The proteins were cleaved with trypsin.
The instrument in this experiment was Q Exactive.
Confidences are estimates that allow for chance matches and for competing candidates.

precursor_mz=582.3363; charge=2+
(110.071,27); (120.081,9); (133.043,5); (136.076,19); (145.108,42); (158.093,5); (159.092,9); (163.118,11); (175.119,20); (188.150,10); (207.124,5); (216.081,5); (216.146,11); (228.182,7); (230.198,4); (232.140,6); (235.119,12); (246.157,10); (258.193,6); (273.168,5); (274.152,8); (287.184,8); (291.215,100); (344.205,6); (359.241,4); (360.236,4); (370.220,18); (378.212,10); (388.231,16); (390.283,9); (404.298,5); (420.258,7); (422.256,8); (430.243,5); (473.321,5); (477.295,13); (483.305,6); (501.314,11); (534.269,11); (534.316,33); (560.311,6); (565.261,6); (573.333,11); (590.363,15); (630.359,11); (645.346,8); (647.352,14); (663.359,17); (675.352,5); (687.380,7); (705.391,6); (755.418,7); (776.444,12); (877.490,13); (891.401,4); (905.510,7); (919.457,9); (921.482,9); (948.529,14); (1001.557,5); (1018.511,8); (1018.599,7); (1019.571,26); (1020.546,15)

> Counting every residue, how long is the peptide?
A total of 8 residues.

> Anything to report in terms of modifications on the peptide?
Yes, it has an iTRAQ 4-plex tag on the N-terminus and an iTRAQ 4-plex tag on K8.

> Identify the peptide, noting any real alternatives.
{"[iTRAQ4plex]-AATLEGWK[iTRAQ4plex]": "confident"}

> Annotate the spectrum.
145.108 (whole tag); 159.092 (immonium W); 188.150 (a_1); 216.146 (b_1); 287.184 (b_2); 291.215 (y_1); 360.236 (a_3); 370.220 (b_3-H2O); 388.231 (b_3); 430.243 (y_6-H2O^2); 473.321 (a_4); 477.295 (y_2); 483.305 (b_4-H2O); 501.314 (b_4); 534.316 (y_3); 573.333 (parent-H2O^2); 630.359 (b_5); 645.346 (y_4-H2O); 663.359 (y_4); 687.380 (b_6); 776.444 (y_5); 877.490 (y_6); 948.529 (y_7)

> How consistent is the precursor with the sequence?
A theoretical m/z of 582.3368 puts the error at -0.8 ppm.